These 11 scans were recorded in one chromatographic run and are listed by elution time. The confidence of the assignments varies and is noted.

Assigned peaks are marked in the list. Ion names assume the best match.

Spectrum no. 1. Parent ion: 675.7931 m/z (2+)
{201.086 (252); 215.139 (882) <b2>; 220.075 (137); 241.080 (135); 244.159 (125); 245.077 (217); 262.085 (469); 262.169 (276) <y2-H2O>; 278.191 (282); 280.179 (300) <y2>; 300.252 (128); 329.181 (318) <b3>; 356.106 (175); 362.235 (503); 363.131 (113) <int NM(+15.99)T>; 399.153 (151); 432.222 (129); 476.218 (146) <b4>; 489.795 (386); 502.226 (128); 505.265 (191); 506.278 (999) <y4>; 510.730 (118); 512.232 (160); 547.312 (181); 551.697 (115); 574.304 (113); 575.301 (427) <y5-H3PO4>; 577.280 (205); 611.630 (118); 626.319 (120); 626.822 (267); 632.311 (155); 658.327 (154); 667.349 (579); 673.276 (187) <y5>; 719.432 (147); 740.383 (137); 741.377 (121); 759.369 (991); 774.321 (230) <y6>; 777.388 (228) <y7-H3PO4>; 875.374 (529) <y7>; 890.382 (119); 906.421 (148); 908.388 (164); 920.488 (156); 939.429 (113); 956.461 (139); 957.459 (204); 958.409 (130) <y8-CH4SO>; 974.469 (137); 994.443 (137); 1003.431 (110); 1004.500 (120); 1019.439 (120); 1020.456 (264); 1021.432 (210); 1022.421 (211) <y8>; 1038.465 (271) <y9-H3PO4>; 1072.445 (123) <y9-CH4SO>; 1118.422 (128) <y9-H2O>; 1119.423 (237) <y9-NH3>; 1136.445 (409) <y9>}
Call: TLNM(+15.99)TTS(+79.97)PEEK(+4.03) (99%)
Formula: C51H84[2H]4N13O25PS | Explained intensity: 40%

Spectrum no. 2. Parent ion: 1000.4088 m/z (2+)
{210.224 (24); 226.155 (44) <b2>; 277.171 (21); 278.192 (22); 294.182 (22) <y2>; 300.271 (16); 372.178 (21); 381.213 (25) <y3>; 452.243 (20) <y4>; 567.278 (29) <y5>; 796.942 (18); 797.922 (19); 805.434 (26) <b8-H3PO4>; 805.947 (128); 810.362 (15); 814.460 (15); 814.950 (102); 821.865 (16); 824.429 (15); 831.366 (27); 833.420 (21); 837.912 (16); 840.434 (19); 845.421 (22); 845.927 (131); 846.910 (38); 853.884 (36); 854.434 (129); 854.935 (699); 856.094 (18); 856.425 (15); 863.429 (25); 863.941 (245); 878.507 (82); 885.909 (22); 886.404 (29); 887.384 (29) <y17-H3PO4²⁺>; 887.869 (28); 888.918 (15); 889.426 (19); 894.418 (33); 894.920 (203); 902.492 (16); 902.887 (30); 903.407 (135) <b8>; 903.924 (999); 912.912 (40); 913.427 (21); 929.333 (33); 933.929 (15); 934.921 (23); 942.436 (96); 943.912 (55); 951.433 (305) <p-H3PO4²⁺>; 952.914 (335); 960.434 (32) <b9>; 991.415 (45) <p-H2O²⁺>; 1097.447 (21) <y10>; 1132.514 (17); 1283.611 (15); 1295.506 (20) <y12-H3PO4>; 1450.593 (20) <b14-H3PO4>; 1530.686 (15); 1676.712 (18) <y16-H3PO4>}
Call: KPGPNIES(+79.97)GNEDDDASFK (90%)
Formula: C80H123N22O36P | Explained intensity: 16%

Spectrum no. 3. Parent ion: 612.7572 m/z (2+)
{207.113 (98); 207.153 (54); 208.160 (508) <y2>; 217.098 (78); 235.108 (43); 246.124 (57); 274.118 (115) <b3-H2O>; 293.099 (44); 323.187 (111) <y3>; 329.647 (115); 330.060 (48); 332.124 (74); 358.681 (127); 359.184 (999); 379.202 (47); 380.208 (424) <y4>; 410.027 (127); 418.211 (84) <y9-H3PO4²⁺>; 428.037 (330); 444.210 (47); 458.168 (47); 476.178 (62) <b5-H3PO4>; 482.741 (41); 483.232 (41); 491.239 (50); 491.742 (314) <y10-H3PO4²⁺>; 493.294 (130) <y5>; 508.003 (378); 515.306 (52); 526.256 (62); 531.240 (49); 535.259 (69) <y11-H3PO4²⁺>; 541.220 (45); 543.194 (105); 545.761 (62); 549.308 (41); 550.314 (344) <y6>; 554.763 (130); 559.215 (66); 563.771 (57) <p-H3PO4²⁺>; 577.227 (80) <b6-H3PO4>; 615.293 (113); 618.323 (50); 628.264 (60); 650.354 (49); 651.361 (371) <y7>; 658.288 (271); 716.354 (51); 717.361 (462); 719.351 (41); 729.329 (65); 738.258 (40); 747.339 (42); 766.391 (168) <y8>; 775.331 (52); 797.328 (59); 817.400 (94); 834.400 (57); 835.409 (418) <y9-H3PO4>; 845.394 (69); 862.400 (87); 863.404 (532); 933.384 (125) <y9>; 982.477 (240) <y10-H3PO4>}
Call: GSFS(+79.97)DTGLGDGK(+4.03) (99%)
Formula: C47H70[2H]4N13O23P | Explained intensity: 39%

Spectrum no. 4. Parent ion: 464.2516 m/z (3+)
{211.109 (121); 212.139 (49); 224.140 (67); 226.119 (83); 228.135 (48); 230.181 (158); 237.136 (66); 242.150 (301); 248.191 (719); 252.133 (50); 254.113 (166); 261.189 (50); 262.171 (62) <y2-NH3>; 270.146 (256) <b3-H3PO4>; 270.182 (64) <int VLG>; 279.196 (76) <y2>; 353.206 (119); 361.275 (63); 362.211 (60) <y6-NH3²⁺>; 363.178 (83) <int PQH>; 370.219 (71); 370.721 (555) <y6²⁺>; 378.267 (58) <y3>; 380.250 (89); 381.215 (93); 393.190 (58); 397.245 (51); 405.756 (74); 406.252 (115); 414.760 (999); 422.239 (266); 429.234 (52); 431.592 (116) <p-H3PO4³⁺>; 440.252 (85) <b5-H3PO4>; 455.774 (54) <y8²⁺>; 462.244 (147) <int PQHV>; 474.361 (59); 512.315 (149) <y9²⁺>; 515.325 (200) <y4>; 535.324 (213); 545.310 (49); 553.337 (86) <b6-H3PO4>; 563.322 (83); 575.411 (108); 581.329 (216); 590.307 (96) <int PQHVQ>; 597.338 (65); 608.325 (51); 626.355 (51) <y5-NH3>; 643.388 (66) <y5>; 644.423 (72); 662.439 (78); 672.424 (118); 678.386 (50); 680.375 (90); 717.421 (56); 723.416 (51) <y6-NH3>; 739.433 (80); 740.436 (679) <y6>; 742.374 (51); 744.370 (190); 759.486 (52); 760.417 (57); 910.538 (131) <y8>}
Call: S(+79.97)TVLGLPQHVQK(+4.03) (60%); ST(+79.97)VLGLPQHVQK(+4.03) (40%)
These differ only in where the modification sits.

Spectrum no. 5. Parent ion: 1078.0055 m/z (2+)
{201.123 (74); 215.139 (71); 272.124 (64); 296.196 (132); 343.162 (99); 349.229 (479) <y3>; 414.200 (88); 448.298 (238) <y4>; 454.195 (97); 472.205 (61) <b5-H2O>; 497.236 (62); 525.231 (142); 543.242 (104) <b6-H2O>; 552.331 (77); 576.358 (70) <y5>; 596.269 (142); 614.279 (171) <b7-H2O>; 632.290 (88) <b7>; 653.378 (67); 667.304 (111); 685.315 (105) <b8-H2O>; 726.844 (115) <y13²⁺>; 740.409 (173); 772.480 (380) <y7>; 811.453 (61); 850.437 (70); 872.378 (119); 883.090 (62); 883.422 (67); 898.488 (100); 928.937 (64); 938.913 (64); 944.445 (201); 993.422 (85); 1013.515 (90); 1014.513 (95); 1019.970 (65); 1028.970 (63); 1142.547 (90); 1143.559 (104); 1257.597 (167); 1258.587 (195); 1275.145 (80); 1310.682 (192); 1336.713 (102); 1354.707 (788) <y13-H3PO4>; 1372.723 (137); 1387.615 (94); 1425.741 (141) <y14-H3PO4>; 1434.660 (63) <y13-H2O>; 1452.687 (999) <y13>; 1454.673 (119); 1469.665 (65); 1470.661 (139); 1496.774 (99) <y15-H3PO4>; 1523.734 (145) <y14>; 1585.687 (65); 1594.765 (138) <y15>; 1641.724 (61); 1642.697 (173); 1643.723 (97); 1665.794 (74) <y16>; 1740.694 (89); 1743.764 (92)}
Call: EASTTAAAPGEETS(+79.97)PVQVPAR(+6.02) (80%); EASTTAAAPGEET(+79.97)SPVQVPAR(+6.02) (10%)
These differ only in where the modification sits.

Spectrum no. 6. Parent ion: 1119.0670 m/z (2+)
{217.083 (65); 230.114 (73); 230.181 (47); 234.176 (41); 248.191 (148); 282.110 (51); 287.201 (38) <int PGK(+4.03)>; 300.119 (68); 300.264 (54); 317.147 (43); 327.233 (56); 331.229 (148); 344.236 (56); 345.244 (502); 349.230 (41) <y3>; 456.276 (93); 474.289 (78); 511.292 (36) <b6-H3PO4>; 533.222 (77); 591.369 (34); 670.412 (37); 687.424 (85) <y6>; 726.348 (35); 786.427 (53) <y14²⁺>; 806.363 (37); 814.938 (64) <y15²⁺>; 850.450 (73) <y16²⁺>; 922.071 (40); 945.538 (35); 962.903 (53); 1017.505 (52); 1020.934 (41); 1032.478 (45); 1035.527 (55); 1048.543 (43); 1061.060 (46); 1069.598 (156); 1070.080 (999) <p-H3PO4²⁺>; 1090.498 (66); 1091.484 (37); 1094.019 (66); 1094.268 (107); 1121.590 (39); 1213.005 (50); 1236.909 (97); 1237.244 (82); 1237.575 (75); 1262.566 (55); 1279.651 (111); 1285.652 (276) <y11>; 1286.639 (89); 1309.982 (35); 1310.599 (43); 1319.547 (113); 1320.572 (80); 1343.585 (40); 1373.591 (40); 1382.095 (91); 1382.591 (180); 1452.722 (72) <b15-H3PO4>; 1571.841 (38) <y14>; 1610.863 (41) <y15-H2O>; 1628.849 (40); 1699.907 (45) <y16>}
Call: ASLS(+79.97)VAGPGK(+4.03)PQEEDQPLPAR(+6.02) (45%); AS(+79.97)LSVAGPGK(+4.03)PQEEDQPLPAR(+6.02) (25%); something unlisted (30%)
These differ only in where the modification sits.

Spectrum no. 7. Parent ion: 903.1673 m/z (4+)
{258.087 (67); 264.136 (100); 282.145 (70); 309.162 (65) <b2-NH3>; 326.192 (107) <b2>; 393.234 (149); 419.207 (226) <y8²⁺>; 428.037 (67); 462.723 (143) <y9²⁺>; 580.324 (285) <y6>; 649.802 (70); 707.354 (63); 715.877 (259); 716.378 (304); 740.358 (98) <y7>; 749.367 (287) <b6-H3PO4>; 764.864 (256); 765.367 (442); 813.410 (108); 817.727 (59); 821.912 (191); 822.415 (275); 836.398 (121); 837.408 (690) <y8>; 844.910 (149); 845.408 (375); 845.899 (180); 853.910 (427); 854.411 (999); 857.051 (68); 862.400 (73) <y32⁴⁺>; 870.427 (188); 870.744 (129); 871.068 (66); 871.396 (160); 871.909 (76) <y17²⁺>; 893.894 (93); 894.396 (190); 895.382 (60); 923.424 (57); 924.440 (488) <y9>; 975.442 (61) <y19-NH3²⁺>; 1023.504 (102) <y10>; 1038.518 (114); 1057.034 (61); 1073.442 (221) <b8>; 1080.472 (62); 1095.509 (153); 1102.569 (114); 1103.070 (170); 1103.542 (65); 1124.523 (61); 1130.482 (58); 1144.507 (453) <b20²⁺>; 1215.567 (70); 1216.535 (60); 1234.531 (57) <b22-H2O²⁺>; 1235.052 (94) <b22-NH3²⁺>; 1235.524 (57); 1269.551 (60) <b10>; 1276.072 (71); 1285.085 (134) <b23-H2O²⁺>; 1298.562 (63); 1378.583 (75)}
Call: YR(+6.02)PENT(+79.97)PEPVSTSVSHYGAEPTTVSPC(+57.02)PSSSAK(+4.03) (90%)
Formula: C144[13C]6H228[2H]4N41O58PS | Explained intensity: 35%

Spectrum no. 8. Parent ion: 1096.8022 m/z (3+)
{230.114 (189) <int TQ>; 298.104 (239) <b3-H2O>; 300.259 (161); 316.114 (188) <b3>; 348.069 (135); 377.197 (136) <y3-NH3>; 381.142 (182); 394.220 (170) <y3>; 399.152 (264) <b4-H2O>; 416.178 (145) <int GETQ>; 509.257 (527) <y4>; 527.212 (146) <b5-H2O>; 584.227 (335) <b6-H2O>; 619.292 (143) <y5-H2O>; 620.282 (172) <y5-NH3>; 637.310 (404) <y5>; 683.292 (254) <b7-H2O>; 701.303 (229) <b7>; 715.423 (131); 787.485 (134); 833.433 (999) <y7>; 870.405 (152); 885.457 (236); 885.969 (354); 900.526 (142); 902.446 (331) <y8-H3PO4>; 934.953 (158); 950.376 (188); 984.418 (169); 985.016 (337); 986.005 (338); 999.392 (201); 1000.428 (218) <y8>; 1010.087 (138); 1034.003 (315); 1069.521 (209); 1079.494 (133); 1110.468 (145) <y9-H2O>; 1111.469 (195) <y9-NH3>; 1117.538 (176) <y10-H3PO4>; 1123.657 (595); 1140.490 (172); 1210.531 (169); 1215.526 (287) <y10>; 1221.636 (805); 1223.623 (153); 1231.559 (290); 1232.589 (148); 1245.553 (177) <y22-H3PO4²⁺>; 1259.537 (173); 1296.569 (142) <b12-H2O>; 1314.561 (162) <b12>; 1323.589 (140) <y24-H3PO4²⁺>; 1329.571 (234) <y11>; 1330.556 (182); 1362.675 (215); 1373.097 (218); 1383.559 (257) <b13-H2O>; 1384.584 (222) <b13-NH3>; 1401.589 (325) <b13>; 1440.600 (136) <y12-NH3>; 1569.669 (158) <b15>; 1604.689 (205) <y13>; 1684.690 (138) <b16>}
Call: EGETQGVAFEHESPADFQNSQS(+79.97)PVQDQDK(+4.03) (99%)
Formula: C134H195[2H]4N38O57P | Explained intensity: 54%

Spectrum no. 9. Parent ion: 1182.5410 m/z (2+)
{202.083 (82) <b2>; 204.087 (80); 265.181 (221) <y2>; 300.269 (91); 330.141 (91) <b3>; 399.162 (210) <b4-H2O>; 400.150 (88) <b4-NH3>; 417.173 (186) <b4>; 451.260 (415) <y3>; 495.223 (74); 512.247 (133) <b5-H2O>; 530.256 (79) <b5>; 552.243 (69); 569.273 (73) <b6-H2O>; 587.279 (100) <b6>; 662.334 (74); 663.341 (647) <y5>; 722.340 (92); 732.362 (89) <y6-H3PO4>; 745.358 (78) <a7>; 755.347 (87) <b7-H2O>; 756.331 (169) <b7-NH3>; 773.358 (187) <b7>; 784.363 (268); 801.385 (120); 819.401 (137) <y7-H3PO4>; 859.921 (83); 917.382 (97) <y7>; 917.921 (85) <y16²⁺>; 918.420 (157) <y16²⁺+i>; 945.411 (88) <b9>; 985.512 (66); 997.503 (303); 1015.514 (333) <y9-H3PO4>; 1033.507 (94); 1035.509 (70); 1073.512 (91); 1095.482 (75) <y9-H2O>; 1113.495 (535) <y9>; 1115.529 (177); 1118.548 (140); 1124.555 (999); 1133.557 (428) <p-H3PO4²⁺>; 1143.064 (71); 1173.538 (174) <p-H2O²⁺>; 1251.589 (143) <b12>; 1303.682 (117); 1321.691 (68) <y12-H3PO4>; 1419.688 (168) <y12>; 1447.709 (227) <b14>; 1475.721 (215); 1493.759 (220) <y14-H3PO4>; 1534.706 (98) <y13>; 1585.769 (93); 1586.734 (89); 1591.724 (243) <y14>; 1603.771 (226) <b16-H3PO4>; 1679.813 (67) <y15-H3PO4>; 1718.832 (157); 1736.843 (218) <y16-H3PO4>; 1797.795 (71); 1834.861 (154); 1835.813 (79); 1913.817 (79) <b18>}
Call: SNQSLGWGDSSK(+4.03)PVSS(+79.97)PDWNK(+4.03) (95%)
Formula: C98H139[2H]8N28O38P | Explained intensity: 63%

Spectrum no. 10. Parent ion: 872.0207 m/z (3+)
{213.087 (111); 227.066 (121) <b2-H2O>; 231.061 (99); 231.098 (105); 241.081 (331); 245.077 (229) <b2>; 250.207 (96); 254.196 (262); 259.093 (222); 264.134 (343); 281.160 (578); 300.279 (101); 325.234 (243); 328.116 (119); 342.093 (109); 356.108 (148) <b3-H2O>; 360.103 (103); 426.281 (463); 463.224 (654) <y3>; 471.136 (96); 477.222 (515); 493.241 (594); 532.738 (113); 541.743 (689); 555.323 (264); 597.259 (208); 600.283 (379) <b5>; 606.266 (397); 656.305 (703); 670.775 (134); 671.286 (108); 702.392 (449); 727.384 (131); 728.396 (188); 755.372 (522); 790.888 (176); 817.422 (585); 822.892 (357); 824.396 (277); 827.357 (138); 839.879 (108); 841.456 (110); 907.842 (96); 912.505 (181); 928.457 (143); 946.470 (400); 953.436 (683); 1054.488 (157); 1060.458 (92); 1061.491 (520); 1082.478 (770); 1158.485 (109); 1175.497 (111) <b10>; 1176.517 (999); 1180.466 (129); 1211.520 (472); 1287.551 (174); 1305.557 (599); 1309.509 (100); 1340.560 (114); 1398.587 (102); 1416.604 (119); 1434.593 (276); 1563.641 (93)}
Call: DEELLTESEENDSEEGSEEM(+15.99)YK(+6.02) (35%); something unlisted (65%)

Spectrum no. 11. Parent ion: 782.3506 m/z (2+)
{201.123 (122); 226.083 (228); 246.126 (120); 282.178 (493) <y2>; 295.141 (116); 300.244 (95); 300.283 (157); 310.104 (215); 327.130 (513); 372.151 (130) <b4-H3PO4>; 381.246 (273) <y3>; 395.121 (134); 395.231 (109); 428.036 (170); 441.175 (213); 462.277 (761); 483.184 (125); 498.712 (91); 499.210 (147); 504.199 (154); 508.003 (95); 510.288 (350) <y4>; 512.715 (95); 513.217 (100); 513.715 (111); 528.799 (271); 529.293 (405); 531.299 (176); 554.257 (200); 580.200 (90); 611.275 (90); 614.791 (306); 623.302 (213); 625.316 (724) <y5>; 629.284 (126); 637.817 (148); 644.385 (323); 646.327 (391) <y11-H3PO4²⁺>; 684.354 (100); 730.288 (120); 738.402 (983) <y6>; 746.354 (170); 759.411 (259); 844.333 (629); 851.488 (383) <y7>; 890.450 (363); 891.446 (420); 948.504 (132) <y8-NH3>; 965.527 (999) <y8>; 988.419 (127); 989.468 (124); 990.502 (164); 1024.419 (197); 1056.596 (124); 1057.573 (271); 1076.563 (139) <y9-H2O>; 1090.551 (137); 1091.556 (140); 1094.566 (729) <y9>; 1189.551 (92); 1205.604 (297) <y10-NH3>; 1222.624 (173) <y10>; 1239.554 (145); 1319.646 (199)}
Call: SSS(+79.97)QENLLDEVMK(+4.03) (70%); S(+79.97)SSQENLLDEVMK(+4.03) (15%); SS(+79.97)SQENLLDEVMK(+4.03) (10%)
These differ only in where the modification sits.

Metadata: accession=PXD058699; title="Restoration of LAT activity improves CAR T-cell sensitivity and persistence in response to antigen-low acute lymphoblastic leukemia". Organism(s): Homo sapiens. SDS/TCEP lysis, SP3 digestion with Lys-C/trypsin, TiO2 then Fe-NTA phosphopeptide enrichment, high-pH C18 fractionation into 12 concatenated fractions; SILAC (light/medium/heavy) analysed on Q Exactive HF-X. Conditions of this sample: strain: Jurkat (CD22BBz CAR clone) co-incubated with NALM6; material: cells; time: 15 min co-incubation; extract: phosphopeptides (TiO2 and Fe-NTA enrichment); fraction: high pH fraction 5. The digest was prepared with trypsin. Fragmentation by HCD; spectra measured on Q Exactive HF-X.